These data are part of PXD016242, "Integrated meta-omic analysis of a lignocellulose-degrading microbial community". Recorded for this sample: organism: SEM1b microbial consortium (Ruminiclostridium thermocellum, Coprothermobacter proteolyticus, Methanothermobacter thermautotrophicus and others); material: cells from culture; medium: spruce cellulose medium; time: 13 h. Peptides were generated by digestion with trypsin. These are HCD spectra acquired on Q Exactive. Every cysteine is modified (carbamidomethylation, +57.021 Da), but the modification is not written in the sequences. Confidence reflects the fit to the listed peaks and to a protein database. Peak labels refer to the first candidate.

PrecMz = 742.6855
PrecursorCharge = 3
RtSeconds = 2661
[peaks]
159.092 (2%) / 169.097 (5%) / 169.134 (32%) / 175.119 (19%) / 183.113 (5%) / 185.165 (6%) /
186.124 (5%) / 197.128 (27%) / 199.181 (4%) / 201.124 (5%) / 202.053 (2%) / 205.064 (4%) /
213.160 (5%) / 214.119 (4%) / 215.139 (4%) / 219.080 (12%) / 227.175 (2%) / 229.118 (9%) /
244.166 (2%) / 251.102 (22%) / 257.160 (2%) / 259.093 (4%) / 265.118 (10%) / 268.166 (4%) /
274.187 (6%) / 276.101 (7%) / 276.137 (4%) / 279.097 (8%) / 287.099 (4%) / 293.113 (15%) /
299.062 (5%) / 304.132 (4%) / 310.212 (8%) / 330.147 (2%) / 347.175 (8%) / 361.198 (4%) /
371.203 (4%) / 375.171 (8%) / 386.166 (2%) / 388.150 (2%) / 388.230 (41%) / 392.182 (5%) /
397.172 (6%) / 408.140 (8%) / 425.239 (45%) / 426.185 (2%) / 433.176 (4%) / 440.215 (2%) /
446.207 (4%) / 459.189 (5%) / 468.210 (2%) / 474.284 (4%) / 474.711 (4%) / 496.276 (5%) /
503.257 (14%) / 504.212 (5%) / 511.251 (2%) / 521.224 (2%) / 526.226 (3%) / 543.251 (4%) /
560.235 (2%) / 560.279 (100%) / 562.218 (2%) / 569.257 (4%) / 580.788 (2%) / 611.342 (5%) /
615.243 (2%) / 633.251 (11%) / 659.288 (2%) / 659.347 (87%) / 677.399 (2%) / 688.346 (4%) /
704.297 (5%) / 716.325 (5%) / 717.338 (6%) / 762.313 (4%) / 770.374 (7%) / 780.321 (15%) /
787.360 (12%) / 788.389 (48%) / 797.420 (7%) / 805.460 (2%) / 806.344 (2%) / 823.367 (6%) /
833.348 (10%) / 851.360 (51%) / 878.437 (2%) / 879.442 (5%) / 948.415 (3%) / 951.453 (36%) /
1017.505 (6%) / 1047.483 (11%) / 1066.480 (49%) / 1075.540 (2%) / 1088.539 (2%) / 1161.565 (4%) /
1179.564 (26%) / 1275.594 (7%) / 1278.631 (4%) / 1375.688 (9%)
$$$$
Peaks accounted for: y1 +R 175.119, y2 +V 274.187, y3 +N 388.230, y4 +D 503.257, y5 +G 560.279, y6 +V 659.347, y7 +E 788.389, y8 +Y 951.453, y9 +D 1066.480, y10 +L 1179.564, y11 +V 1278.631, y12 +P 1375.688, y12 2+ 688.346, b2 +AM[+15.9949] 219.080, b3 +G 276.101, b4 +V 375.171, b5 +E 504.212, b6 +E 633.251, b7 +F 780.321, b8 +A 851.360, b9 +P 948.415, b10 +V 1047.483, b12 +LD 1275.594, y2-NH3 257.160, y3-NH3 371.203, y5-NH3 543.251, y7-H2O 770.374, b5-CH4SO 440.215, b6-CH4SO 569.257, b6-H2O 615.243, b7-CH4SO 716.325, b7-H2O 762.313, b8-CH4SO 787.360, b8-H2O 833.348, a4 347.175, a8 823.367, int(AP) 169.097, int(PV-CO) 169.134, int(VL-CO) 185.165, int(NV-CO) 186.124, int(PV) 197.128, int(VE-CO) 201.124, int(M[+15.9949]G) 205.064, int(VL) 213.160, int(NV) 214.119, int(VE) 229.118, int(DY-CO) 251.102, int(EE) 259.093, int(YE-CO) 265.118, int(APV) 268.166, int(DY) 279.097, int(GDN) 287.099, int(YE) 293.113, int(M[+15.9949]GV) 304.132, int(PVL) 310.212, int(VGDN) 386.166, int(LDY) 392.182, int(DYE) 408.140, int(PVLD) 425.239, int(M[+15.9949]GVE) 433.176, int(LDYE) 521.224
Best candidate: AM[+15.9949]GVEEFAPVLDYEVGDNVR, confident, 99%
Modified residues: oxidation on M2
Error: +1.6 ppm
Bond coverage: 18 of 19
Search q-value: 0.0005
Residues whose order the peaks leave open: A1-M2